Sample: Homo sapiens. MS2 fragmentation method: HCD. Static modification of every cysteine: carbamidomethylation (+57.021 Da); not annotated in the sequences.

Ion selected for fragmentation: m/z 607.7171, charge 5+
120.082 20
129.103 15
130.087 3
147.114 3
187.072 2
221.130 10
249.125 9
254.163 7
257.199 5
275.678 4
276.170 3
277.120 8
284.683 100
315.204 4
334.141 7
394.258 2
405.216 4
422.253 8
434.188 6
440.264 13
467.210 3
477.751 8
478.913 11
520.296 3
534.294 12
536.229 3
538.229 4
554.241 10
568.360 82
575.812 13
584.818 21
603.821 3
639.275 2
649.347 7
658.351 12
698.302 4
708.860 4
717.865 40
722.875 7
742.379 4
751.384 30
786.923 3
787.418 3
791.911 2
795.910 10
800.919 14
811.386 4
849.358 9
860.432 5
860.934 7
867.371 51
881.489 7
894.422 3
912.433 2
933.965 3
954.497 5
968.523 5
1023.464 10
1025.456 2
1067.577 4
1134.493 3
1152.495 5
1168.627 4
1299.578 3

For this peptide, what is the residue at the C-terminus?
The residue is lysine (K).

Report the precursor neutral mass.
Take the m/z, subtract 1.00728, multiply what remains by 5, and you get 3033.549 Da.

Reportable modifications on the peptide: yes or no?
No, none to report.

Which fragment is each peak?
284.683 (y5²⁺), 568.360 (y5), 717.865 (y13²⁺), 751.384 (b14²⁺), 584.818 (b11²⁺), 120.082 (imm. F), 129.103 (b2²⁺), 800.919 (b15²⁺), 575.812 (b11-H2O²⁺), 658.351 (b12²⁺), 534.294 (b10²⁺), 478.913 (y13³⁺), 221.130 (internal TF-CO), 795.910 (y15²⁺), 554.241 (internal PMTHS), 249.125 (internal TF), 277.120 (internal FE), 422.253 (internal PRPA), 477.751 (b9²⁺), 254.163 (internal PR), 722.875 (b13²⁺), 334.141 (internal FEG), 649.347 (b12-H2O²⁺), 881.489 (y8), 860.934 (y16²⁺ iso1), 257.199 (b2), 968.523 (y9), 860.432 (y16²⁺), 954.497 (b9), 708.860 (y13-H2O²⁺), 315.204 (y3), 742.379 (b14-H2O²⁺), 1067.577 (b10), 1168.627 (b11), 467.210 (internal PMTH), 603.821 (y11²⁺), 147.114 (y1), 276.170 (y5-NH3²⁺), 933.965 (y17²⁺), 130.087 (y1-NH3), 791.911 (b15-H2O²⁺), 187.072 (internal EG)

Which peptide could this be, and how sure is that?
  KKPPSEASELTFEGVPMTHSPTDPRPAK	99%